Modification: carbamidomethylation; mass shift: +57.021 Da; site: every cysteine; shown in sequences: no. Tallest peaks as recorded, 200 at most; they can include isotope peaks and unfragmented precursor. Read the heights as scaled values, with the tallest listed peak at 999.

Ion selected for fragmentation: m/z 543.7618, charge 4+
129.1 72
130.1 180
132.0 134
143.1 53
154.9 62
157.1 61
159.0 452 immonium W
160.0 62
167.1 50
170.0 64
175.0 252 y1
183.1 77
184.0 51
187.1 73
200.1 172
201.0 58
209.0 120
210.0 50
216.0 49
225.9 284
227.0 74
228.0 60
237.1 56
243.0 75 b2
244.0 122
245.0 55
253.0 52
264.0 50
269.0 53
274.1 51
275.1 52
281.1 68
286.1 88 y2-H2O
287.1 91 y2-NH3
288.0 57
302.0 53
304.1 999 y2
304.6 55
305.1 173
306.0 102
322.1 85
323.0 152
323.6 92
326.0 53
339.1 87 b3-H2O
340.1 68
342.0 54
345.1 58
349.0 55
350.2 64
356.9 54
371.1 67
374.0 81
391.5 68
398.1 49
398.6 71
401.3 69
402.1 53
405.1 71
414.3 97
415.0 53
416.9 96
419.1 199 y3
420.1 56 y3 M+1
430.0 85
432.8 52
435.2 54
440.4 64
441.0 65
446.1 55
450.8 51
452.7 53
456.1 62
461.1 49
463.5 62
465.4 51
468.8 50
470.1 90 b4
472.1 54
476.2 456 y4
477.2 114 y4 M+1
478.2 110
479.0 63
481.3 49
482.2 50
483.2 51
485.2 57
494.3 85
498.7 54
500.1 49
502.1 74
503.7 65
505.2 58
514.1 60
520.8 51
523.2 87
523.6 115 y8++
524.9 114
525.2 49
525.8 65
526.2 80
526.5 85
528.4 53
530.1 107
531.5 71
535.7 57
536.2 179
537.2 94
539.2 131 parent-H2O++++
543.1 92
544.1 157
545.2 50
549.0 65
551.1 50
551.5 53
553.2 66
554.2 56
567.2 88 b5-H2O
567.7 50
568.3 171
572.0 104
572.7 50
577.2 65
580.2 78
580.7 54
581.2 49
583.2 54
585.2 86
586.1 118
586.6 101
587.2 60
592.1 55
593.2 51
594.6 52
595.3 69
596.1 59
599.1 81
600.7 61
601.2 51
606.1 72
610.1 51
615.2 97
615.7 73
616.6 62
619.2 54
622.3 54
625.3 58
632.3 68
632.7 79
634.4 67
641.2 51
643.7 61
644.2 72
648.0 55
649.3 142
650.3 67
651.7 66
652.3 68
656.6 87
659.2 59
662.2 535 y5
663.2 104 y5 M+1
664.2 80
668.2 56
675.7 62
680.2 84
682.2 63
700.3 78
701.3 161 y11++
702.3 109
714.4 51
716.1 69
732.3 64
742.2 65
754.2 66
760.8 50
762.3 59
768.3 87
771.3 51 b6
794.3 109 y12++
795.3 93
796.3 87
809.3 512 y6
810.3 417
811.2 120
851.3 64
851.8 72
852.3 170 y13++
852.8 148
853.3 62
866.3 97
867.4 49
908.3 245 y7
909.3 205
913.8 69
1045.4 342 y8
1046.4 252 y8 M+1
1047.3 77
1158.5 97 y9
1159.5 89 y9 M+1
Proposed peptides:
#1 NQNIDWDKIHVFWGDER [almost certain, 99%]
Modified residues: none | Elemental formula: C98H138N28O29 | Explained intensity: 31% | Bonds covered: 13 of 16 | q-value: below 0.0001 | Protein match: 6-phosphogluconolactonase (pgl, Q118T7) | Residues: 55-71 | Protein's organism: Trichodesmium erythraeum | Precursor neutral mass: 2171.018 Da | Order not shown by the fragments: N1-Q2, N3-I4, D7-K8

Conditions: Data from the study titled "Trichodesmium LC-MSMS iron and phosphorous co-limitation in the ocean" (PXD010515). The sample is from Trichodesmium erythraeum IMS101. Sample conditions: strain: IMS101. Digestion protease: trypsin. Analysis was carried out on Orbitrap Fusion. Fragment m/z values are accurate only to about 0.5.